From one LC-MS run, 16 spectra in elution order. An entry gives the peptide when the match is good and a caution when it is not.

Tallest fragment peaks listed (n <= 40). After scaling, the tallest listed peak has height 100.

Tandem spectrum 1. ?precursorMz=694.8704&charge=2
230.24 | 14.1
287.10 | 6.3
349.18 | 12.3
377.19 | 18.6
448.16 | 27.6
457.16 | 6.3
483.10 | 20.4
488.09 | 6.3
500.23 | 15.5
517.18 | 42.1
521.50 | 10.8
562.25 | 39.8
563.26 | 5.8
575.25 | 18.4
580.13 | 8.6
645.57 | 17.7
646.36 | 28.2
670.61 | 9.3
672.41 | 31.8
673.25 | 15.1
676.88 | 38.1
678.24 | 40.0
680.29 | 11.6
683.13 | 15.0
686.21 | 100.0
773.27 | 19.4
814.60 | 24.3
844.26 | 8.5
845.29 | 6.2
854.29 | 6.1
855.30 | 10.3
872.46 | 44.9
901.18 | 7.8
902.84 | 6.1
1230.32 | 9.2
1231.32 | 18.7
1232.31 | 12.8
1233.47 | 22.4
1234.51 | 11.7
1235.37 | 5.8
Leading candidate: (+229.16)-GNSSPTVPTGSR (prob. 0.99)
Calculated monoisotopic mass: 1387.7258 Da
Backbone bonds with an ion: 6 of 11
Protein's organism: Mus musculus
Marked peaks: 287.10 is b1, 488.09 is b3, 500.23 is y5-NH3, 517.18 is y5, 575.25 is b4, 672.41 is b5, 673.25 is b5 13C, 686.21 is precursor-H2O 2+, 773.27 is b6, 814.60 is y8, 854.29 is b7-H2O, 855.30 is b7-NH3, 872.46 is b7

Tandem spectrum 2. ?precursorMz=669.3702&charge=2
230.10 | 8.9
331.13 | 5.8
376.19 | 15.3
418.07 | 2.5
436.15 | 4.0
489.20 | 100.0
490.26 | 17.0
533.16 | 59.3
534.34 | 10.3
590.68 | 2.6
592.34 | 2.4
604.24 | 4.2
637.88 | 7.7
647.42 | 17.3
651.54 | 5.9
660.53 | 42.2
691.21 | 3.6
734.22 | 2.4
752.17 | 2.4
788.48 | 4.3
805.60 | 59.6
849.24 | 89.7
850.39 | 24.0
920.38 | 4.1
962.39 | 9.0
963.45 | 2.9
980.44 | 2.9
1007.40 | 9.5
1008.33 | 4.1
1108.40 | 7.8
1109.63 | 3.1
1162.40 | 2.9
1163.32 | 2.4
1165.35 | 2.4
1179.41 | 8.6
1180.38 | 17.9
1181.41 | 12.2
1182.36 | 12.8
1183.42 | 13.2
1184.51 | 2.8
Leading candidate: (+229.16)-TSDNSDIK(+229.16) (prob. 0.99)
Calculated monoisotopic mass: 1336.7240 Da
Backbone bonds with an ion: 7 of 7
Protein's organism: Mus musculus
Marked peaks: 331.13 is b1, 376.19 is y1, 418.07 is b2, 489.20 is y2, 490.26 is y2 13C, 533.16 is b3, 534.34 is b3 13C, 604.24 is y3, 647.42 is b4, 660.53 is precursor-H2O 2+, 691.21 is y4, 734.22 is b5, 788.48 is y5-NH3, 805.60 is y5, 849.24 is b6, 850.39 is b6 13C, 920.38 is y6, 962.39 is b7, 963.45 is b7 13C, 1007.40 is y7, 1008.33 is y7 13C

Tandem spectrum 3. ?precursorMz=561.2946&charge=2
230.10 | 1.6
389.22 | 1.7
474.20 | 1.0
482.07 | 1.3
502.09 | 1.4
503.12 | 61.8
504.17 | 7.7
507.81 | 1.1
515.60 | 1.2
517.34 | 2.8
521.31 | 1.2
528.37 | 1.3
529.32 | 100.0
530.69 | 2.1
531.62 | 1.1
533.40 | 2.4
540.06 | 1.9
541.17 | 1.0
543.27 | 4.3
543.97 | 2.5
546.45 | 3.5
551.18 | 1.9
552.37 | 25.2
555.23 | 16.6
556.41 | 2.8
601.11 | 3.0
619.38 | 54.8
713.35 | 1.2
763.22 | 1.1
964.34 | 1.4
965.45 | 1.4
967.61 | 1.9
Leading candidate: (+229.16)-ASDPLM(+15.99)SR (prob. 0.75); else something unlisted (prob. 0.25)
Marked peaks: 503.12 is b3, 552.37 is precursor-H2O 2+, 619.38 is y5

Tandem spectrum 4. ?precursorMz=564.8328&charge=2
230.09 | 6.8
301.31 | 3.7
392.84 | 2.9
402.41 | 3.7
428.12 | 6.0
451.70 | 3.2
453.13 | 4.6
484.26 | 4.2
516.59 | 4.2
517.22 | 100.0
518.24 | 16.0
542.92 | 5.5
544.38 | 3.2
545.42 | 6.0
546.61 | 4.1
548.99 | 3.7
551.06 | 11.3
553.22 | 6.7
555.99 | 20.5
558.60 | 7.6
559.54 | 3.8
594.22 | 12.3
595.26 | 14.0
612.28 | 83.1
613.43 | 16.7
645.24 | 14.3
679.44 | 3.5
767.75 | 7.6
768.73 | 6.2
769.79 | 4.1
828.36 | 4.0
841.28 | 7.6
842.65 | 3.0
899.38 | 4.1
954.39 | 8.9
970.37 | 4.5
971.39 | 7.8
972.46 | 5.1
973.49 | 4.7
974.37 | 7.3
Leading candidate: (+229.16)-ATDQPVIR (prob. 0.99)
Calculated monoisotopic mass: 1127.6502 Da
Backbone bonds with an ion: 5 of 7
Marked peaks: 484.26 is y4, 517.22 is b3, 518.24 is b3 13C, 555.99 is precursor-H2O 2+, 594.22 is y5-H2O, 595.26 is y5-NH3, 612.28 is y5, 613.43 is y5 13C, 645.24 is b4, 828.36 is y7, 841.28 is b6, 954.39 is b7

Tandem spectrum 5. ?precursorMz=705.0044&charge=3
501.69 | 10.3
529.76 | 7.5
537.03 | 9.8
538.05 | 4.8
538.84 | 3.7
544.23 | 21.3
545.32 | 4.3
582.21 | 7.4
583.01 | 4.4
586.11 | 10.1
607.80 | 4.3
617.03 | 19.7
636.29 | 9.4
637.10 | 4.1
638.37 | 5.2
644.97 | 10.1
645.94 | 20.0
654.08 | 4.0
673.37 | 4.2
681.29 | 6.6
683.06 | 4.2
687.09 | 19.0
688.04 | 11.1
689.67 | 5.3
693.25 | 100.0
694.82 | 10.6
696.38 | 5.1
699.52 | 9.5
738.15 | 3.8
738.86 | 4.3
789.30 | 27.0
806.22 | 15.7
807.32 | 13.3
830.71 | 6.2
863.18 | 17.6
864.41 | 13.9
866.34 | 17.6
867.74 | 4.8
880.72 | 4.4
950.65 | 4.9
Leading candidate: (+229.16)-AELGSGSSTGSSGPATTTC(+57.02)R (prob. 0.90)
Calculated monoisotopic mass: 2111.9956 Da
Backbone bonds with an ion: 5 of 19
Protein's organism: Mus musculus
Marked peaks: 537.03 is y4, 687.09 is b5, 688.04 is b5 13C, 738.15 is b15 2+, 806.22 is y7, 863.18 is y8

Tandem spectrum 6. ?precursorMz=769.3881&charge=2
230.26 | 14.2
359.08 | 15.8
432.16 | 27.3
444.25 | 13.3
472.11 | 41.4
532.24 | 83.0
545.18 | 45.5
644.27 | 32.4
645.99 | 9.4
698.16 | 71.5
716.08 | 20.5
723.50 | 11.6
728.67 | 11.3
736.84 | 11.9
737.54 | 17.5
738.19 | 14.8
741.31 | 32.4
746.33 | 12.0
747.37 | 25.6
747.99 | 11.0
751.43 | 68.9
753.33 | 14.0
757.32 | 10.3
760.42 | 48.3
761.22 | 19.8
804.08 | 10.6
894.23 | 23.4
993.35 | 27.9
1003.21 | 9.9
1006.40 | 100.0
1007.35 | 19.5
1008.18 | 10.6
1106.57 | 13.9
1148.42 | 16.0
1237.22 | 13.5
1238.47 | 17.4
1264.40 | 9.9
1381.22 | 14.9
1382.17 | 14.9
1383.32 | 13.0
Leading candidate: (+229.16)-AMLVC(+57.02)SDAATNR (prob. 0.99)
Calculated monoisotopic mass: 1536.7591 Da
Backbone bonds with an ion: 5 of 11
Protein's organism: Mus musculus
Marked peaks: 432.16 is b2, 532.24 is y5, 545.18 is b3, 644.27 is b4, 760.42 is precursor-H2O 2+, 894.23 is y8, 993.35 is y9, 1006.40 is b7, 1007.35 is b7 13C, 1106.57 is y10, 1148.42 is b9

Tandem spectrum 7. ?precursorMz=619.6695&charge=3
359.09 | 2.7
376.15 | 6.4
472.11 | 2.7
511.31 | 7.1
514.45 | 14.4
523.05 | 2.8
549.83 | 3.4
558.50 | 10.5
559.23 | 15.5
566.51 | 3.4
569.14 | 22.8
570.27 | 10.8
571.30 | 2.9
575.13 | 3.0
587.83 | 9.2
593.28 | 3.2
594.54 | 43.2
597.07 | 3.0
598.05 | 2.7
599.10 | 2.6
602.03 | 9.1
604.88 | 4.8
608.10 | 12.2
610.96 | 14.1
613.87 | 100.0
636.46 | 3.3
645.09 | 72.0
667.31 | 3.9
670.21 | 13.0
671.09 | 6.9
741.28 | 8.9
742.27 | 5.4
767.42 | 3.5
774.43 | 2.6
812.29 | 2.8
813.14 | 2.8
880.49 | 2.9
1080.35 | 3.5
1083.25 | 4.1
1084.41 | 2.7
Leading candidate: (+229.16)-VEVESGGSAAATPPLSR (prob. 0.90)
Calculated monoisotopic mass: 1855.9842 Da
Backbone bonds with an ion: 5 of 16
Protein's organism: Mus musculus
Marked peaks: 472.11 is y4, 514.45 is y11 2+ or b9-H2O 2+, 523.05 is b9 2+, 549.83 is b10-H2O 2+, 559.23 is b10 2+, 569.14 is y5, 570.27 is y5 13C, 594.54 is b11 2+, 613.87 is precursor-H2O 3+, 645.09 is b12 2+, 670.21 is y6, 671.09 is y6 13C, 741.28 is y7, 742.27 is y7 13C

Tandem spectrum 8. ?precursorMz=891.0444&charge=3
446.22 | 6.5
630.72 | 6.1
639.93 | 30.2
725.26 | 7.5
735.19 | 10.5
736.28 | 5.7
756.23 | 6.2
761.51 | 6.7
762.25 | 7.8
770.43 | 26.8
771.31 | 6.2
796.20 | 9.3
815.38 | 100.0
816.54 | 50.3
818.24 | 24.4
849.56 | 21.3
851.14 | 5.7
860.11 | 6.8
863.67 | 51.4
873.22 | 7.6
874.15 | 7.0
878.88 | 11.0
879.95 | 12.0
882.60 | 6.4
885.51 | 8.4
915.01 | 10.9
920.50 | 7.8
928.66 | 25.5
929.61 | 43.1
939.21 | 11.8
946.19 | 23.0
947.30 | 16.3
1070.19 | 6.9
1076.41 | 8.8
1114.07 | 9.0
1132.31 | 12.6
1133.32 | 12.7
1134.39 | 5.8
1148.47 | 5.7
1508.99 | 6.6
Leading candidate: (+229.16)-EC(+57.02)SEFGHSDTC(+57.02)WMPGQSSPSR (prob. 0.99)
Calculated monoisotopic mass: 2670.1100 Da
Backbone bonds with an ion: 9 of 20
Marked peaks: 446.22 is y4, 639.93 is b9 2+, 735.19 is b4, 736.28 is b4 13C, 770.43 is b11 2+, 815.38 is y8, 816.54 is y8 13C, 863.67 is b12 2+, 928.66 is b13 2+, 939.21 is b6, 946.19 is y9, 947.30 is y9 13C, 1070.19 is b16 2+, 1076.41 is b7, 1132.31 is y10

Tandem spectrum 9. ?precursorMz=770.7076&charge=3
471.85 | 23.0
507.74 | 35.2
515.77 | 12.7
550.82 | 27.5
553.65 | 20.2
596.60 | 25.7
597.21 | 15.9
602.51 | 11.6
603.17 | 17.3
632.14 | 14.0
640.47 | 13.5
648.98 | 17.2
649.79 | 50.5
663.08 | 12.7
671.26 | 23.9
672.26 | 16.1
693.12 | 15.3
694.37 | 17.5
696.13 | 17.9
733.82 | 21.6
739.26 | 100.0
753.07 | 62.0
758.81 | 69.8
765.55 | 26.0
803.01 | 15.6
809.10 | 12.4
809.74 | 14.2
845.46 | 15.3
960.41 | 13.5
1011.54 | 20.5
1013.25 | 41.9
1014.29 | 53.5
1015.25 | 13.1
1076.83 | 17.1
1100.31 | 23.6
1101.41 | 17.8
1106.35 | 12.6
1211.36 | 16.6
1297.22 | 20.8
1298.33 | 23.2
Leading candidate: (+229.16)-C(+57.02)IC(+57.02)PSLSYSPASSPQSSPR (prob. 0.90)
Calculated monoisotopic mass: 2309.0983 Da
Backbone bonds with an ion: 7 of 18
Protein's organism: Mus musculus
Marked peaks: 507.74 is y10 2+, 550.82 is y11 2+, 632.14 is y12 2+, 649.79 is b9 2+, 663.08 is b3, 671.26 is y6, 845.46 is y8, 960.41 is b6, 1013.25 is y10, 1100.31 is y11, 1101.41 is y11 13C

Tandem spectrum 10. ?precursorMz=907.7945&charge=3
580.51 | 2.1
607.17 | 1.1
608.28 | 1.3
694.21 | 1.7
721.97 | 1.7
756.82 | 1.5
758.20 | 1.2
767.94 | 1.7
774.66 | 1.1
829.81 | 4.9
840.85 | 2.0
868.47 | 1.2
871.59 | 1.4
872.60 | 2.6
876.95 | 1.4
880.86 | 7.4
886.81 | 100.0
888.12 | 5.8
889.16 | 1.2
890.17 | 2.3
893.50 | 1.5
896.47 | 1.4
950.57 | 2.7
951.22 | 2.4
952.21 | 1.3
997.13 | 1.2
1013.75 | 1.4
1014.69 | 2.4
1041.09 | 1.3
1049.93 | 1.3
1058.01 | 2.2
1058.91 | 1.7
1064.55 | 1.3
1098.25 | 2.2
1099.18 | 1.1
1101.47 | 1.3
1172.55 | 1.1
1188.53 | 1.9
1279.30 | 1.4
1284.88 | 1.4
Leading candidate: (+229.16)-TARPFGIQSPGTSQIEQSPMM(+15.99)GR (prob. 0.50); else (+229.16)-TARPFGIQSPGTSQIEQSPM(+15.99)MGR (prob. 0.40)
Too few site-determining ions to place the modification firmly.
Protein's organism: Mus musculus
Marked peaks (best match): 829.81 is b14 2+, 950.57 is b16 2+, 951.22 is y8, 952.21 is y8 13C, 1014.69 is b17 2+, 1058.01 is b18 2+

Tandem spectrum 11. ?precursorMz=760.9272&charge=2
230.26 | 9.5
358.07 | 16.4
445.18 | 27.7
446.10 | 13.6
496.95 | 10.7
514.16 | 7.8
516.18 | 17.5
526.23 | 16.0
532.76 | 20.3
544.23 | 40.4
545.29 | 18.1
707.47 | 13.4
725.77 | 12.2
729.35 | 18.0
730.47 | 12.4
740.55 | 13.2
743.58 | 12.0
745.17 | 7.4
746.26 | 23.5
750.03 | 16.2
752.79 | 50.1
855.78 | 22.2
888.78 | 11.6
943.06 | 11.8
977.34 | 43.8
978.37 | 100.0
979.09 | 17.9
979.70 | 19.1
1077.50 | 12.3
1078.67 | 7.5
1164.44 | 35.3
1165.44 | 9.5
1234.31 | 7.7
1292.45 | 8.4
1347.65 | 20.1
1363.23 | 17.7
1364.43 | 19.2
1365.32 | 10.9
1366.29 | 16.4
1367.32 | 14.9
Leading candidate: (+229.16)-QSVPYGMAAVIR (prob. 0.90)
Calculated monoisotopic mass: 1519.8384 Da
Backbone bonds with an ion: 3 of 11
Marked peaks: 358.07 is b1, 445.18 is b2, 516.18 is a3, 526.23 is b3-H2O, 544.23 is b3, 545.29 is b3 13C, 752.79 is precursor-NH3 2+, 977.34 is y9

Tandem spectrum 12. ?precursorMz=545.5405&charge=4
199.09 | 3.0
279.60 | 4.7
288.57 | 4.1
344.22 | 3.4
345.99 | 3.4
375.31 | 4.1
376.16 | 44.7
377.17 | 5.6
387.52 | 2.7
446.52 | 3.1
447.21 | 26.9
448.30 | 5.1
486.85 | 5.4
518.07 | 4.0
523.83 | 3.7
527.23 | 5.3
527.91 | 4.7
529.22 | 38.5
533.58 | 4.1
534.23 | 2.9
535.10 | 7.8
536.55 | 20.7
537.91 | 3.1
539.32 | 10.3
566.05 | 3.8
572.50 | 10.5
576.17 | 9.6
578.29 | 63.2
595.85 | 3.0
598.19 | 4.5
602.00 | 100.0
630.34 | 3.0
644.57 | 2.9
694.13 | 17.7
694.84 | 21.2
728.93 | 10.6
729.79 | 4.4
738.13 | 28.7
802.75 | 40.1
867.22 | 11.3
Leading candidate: (+229.16)-FQFPSHVTDVSEEAK(+229.16) (prob. 0.99)
Calculated monoisotopic mass: 2178.1363 Da
Backbone bonds with an ion: 7 of 14
Marked peaks: 288.57 is y3 2+, 376.16 is y1, 447.21 is y2, 448.30 is y2 13C, 536.55 is b7 2+, 576.17 is y3, 578.29 is b8-H2O 2+, 602.00 is y14 3+, 694.84 is b10 2+, 728.93 is b11-H2O 2+, 738.13 is b11 2+, 802.75 is b12 2+, 867.22 is b13 2+

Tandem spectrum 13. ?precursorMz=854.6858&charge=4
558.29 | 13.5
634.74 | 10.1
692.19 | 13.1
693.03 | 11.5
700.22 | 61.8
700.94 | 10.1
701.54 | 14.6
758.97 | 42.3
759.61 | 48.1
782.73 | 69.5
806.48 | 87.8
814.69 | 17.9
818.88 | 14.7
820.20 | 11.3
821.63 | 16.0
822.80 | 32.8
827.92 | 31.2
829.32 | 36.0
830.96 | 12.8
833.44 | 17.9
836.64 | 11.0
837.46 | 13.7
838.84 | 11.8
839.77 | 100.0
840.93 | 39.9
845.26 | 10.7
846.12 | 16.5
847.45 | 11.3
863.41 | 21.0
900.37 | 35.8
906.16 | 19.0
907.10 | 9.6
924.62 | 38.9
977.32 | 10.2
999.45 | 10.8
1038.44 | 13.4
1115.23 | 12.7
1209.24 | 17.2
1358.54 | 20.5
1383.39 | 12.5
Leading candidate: (+229.16)-LGAEEERPGTPELAPAPMQAAAVAEPM(+15.99)PSPR (prob. 0.90)
Calculated monoisotopic mass: 3414.7115 Da
Backbone bonds with an ion: 7 of 30
Protein's organism: Mus musculus
Marked peaks: 700.22 is y6, 820.20 is y16 2+, 829.32 is y7, 900.37 is y8, 924.62 is b16 2+, 999.45 is y9, 1038.44 is b18 2+, 1209.24 is b22 2+, 1358.54 is b25 2+

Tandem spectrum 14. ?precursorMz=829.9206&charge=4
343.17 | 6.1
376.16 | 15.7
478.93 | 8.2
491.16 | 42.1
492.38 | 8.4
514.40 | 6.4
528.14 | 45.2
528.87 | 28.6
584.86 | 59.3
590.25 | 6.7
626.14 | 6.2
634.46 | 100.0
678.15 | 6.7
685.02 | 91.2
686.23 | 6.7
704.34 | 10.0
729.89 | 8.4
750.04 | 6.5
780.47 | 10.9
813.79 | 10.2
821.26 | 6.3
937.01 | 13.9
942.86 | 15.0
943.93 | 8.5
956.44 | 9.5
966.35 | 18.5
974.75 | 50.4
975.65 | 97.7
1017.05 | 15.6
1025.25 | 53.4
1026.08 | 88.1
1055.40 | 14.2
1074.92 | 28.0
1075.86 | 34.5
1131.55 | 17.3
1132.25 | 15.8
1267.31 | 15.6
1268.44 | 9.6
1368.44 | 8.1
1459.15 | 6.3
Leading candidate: (+229.16)-LPADSENVLVTPSQDDQVEMSQNVDK(+229.16) (prob. 0.90)
Calculated monoisotopic mass: 3315.6546 Da
Backbone bonds with an ion: 11 of 25
Marked peaks: 343.17 is b1, 376.16 is y1, 491.16 is y2, 528.14 is b8 2+, 584.86 is b9 2+, 590.25 is y3, 626.14 is b4, 634.46 is b10 2+, 685.02 is b11 2+, 704.34 is y4, 956.44 is b7, 966.35 is y15-NH3 2+ or y15-H2O 2+, 974.75 is y15 2+, 1025.25 is y16 2+, 1055.40 is b8, 1074.92 is y17 2+, 1131.55 is y18 2+

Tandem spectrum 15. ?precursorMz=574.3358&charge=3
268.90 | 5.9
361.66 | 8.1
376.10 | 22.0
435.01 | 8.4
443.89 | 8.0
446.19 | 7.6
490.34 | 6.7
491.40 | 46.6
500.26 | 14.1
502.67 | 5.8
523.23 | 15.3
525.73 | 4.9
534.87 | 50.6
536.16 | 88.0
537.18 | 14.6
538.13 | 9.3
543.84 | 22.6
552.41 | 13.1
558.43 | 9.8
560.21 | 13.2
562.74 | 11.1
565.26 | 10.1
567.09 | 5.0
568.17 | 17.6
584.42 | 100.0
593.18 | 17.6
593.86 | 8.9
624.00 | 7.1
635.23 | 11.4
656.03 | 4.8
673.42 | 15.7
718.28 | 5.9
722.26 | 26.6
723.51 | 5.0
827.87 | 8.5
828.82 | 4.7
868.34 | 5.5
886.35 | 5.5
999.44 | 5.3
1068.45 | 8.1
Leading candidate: (+229.16)-LLEEATISVC(+57.02)K(+229.16) (prob. 0.99)
Calculated monoisotopic mass: 1719.9847 Da
Backbone bonds with an ion: 5 of 10
Protein's organism: Mus musculus
Marked peaks: 361.66 is y4 2+, 376.10 is y1, 443.89 is b6 2+, 491.40 is b7-H2O 2+, 500.26 is b7 2+, 534.87 is b8-H2O 2+, 536.16 is y2, 537.18 is y2 13C, 543.84 is b8 2+, 560.21 is y8-NH3 2+ or y8-H2O 2+, 584.42 is b9-H2O 2+, 593.18 is b9 2+, 635.23 is y3, 673.42 is b10 2+, 722.26 is y4, 868.34 is b6-H2O, 886.35 is b6, 999.44 is b7, 1068.45 is b8-H2O

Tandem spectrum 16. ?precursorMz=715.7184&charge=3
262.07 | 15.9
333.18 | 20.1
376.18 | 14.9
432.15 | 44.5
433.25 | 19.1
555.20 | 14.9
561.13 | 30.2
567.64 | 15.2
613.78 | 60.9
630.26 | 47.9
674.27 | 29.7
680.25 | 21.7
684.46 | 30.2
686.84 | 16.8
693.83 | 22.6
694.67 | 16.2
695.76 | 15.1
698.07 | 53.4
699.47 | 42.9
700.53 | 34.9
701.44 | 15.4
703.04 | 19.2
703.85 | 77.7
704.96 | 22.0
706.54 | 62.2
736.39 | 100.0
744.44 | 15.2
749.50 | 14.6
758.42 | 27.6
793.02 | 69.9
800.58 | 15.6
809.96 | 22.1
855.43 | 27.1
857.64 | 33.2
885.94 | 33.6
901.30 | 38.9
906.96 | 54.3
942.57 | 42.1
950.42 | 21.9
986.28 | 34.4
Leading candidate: (+229.16)-AVETPPM(+15.99)SSVNLLEGLSR (prob. 0.90)
Calculated monoisotopic mass: 2144.1350 Da
Backbone bonds with an ion: 9 of 17
Protein's organism: Mus musculus
Marked peaks: 262.07 is y2, 432.15 is y4, 561.13 is y5, 613.78 is b10-H2O 2+, 630.26 is b4, 674.27 is y6, 680.25 is b11 2+, 736.39 is b12 2+, 749.50 is y14-H2O 2+, 758.42 is y14 2+, 793.02 is b13 2+, 857.64 is b14 2+, 885.94 is b15 2+, 901.30 is y8, 942.57 is b16 2+, 986.28 is b17 2+

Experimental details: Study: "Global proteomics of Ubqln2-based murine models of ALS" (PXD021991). The study covers Homo sapiens and Mus musculus. Conditions of this sample: material: hippocampus; tmt channels: Ubqln2 knockout and wild type littermates mixed; method: TMT10-plex SPS-MS3, Orbitrap Fusion; fraction: 9. The digest was prepared with trypsin. Tandem mass spectra were obtained by CID. The fragment scans are low resolution (about ±0.5 m/z).